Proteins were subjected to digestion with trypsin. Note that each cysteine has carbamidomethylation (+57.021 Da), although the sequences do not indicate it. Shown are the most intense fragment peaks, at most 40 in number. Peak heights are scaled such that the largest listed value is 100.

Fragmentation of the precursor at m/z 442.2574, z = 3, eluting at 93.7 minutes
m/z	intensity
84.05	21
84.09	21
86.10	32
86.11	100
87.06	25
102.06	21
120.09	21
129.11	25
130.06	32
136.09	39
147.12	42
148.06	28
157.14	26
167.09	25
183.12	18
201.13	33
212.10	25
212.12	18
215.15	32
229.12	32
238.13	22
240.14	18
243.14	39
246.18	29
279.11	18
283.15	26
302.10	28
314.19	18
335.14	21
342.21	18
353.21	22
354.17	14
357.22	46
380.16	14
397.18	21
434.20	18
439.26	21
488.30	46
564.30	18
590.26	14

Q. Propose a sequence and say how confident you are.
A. IDLPNANVLEVK
Confidence in the match: confident

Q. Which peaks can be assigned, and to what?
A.
86.10 → imm(L/I)
147.12 → y1+
201.13 → a2+
229.12 → b2+
246.18 → y2+
283.15 → internal PNA
342.21 → b3+
357.22 → y3-H2O+
439.26 → b4+
488.30 → y4+